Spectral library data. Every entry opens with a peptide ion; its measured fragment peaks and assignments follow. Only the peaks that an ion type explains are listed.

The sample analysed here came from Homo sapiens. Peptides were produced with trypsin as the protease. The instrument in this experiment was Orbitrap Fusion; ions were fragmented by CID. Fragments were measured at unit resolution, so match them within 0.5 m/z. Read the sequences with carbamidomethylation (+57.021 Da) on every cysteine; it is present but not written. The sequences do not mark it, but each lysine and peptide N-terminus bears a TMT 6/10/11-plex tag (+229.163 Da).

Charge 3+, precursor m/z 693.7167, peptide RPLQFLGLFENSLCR
436.40=20 = b5^2 / 492.92=100 = b6^2 / 512.33=39 = b7-18^2 / 521.56=29 = b7^2 / 535.46=10 = y4 /
578.23=31 = b8^2 or b3-18 / 649.28=17 = y5 / 651.48=17 = b9^2 / 716.11=19 = b10^2 / 778.28=17 = y6 /
925.41=14 = y7 / 984.57=74 = b6 / 985.58=38 = b6 13C / 1095.63=9 = y9
Estimated confidence: 95%

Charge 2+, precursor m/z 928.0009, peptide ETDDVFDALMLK
359.26=10 = b1 / 376.27=16 = y1 / 460.30=5 = b2 / 489.30=17 = y2 / 575.28=54 = b3 /
620.38=21 = y3 / 672.20=8 = b4-18 / 689.55=5 = y10-18^2 / 690.33=63 = b4 / 733.61=12 = y4 /
789.39=21 = b5 / 804.54=82 = y5 / 908.50=6 = a6 / 936.42=6 = b6 / 1051.62=100 = b7 /
1066.52=23 = y7 / 1122.61=23 = b8 / 1165.65=49 = y8 / 1166.48=6 = y8 13C / 1235.71=16 = b9 /
1280.74=52 = y9 / 1366.63=24 = b10 / 1395.74=7 = y10 / 1479.77=15 = b11 / 1496.93=14 = y11
Estimated confidence: 99%

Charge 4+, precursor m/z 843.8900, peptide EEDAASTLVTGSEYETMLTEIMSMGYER
467.19=11 = y3 / 524.24=48 = y4 / 573.50=38 = b9^2 / 624.06=53 = b10^2 / 655.32=12 = y5 /
742.28=24 = y6 / 743.38=11 = y6 13C / 745.27=7 = b5 / 873.25=11 = y7 / 915.44=9 = b7-18 /
927.75=8 = y15^2 / 933.43=6 = b7 / 969.39=6 = y8-17 / 986.46=7 = y8 / 1035.32=4 = y17^2 /
1046.54=6 = b8 / 1064.46=100 = y18^2 / 1079.43=9 = b18^2 / 1114.46=14 = y19^2 / 1145.71=6 = b9
Estimated confidence: 99%

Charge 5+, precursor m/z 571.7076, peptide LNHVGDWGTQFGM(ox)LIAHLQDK
376.31=4 = y1 / 435.36=9 = y5^2 / 457.81=29 = y10^3 / 470.98=35 = y6^2 / 491.28=8 = y2 /
492.28=3 = y2 13C / 506.93=51 = y11^3 / 527.31=34 = y7^2 / 549.48=13 = y12^3 / 554.71=9 = b8^2 /
583.85=29 = y8^2 / 605.50=19 = b9^2 / 619.32=3 = y3 / 669.69=99 = b10^2 / 686.19=100 = y10^2 /
743.32=26 = b11^2 / 759.89=62 = y11^2 / 771.77=23 = b12^2 / 845.36=34 = b13^2 / 901.43=3 = b14^2
Estimated confidence: 99%